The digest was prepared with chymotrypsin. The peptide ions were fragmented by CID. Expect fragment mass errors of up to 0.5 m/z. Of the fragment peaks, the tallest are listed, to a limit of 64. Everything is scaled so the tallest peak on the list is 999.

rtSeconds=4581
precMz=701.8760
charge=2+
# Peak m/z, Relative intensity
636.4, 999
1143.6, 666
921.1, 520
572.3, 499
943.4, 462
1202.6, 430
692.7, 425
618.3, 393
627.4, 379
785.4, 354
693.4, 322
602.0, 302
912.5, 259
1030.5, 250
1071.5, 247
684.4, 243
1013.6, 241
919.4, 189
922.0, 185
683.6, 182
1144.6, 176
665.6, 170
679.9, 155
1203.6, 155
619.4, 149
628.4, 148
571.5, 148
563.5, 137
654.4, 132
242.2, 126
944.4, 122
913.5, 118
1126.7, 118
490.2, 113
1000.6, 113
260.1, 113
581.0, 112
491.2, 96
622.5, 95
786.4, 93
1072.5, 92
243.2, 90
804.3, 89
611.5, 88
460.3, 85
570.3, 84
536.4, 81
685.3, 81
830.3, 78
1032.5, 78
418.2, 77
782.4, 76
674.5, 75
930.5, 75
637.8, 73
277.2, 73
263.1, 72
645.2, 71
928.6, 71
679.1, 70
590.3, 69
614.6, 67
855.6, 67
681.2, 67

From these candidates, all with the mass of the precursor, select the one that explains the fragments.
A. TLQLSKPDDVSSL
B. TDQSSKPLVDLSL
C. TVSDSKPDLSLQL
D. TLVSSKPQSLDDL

C - TVSDSKPDLSLQL. Ion types: b and y; matched: 1 for A, 3 for B, 15 for C and 2 for D.

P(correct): 99%
Peak labels:
636.4,b12^2+
1143.6,b11
572.3,b11^2+
943.4,b9
1202.6,y11
692.7,p-H2O^2+
618.3,b6
785.4,y7
602.0,y11^2+
1030.5,b10
1144.6,b11 iso1
1203.6,y11 iso1
619.4,b6 iso1
242.2,y2-H2O
944.4,b9 iso1
913.5,y8
490.2,b5
1000.6,y9
260.1,y2 or a3
786.4,y7 iso1
460.3,y4
830.3,b8
590.3,a6